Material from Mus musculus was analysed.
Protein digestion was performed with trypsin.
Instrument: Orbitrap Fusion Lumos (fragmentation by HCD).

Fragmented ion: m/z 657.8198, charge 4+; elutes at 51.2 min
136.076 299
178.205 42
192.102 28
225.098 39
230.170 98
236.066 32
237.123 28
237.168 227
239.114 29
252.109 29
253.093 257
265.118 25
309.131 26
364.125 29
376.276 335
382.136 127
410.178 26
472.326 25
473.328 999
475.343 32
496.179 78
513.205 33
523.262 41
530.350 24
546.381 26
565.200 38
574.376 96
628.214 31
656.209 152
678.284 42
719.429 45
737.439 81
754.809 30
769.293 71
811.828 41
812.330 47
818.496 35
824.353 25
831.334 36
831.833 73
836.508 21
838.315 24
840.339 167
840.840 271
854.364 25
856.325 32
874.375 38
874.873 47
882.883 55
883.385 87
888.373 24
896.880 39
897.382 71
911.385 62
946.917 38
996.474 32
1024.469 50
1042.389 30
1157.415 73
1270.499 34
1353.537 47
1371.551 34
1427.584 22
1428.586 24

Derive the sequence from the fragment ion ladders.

In neutral form, the 4+ precursor at m/z 657.8198 has a mass of 2627.250 Da.

y ladder from the C-terminus, baseline water + proton = 19.018:
y1 376.276: +357.258 = K(+229.16)
y2 473.328: +97.052 = P
y3 574.376: +101.048 = T
y4 737.439: +163.063 = Y
y5 836.508: +99.069 = V
From the last y ion to the whole peptide (MH+): 1791.75 = residues not identified by this step

From the N-terminus, the b series, with one proton (1.007) as its origin:
b2 253.093: +252.086 = a gap that fits D + H (order open)
b3 382.136: +129.043 = E
b4 496.179: +114.043 = N
b5 656.209: +160.030 = C(+57.02)
b6 769.293: +113.084 = L/I
b7 856.325: +87.032 = S
b? 1042.389: +186.064 = a gap that fits W, or A + D, or E + G (order open)
b? 1157.415: +115.026 = D
b? 1270.499: +113.084 = L/I
b? 1371.551: +101.052 = T

b 1371.551 plus y 836.508 differs from the neutral mass plus two protons by 421.21 = residues not identified by this step

The steps fix [gap 252.086]ENC(cam)LS[gap 186.064]DLT[gap 421.21]VYTPK(tmt), where a mass stands for residues that they leave open. Mass does not tell L from I, so L stands for either.

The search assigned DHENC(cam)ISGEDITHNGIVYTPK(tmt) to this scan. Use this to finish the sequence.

252.086 = DH (calculated 252.086)
186.064 = GE (calculated 186.064)
421.21 = HNGI (calculated 421.207)
The peptide's calculated mass is 2627.249 Da.

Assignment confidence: 0.99
Matched peaks: Y immonium (136.076), a2 (225.098), intact tag (230.170), int. YT-28 (237.123), y2^2 (237.168), int. TH (239.114), int. HN (252.109), b2 (253.093), int. YT (265.118), int. HNG (309.131), b3-18 (364.125), y1 (376.276), b3 (382.136), int. THNG (410.178), y2 (473.328), b4 (496.179), y3 (574.376), a5 (628.214), b5 (656.209), y4-18 (719.429), y4 (737.439), b13^2 (754.809), b6 (769.293), b14^2 (811.828), b14^2 isotope (812.330), y5-18 (818.496), b15-18^2 (831.334), b15-17^2 (831.833), y5 (836.508), b7-18 (838.315), b15^2 (840.339), b15^2 isotope (840.840), b7 (856.325), b16-17^2 (888.373), b16^2 (896.880), b16^2 isotope (897.382), b9 (1042.389), b10 (1157.415), b11 (1270.499), b12-18 (1353.537), b12 (1371.551)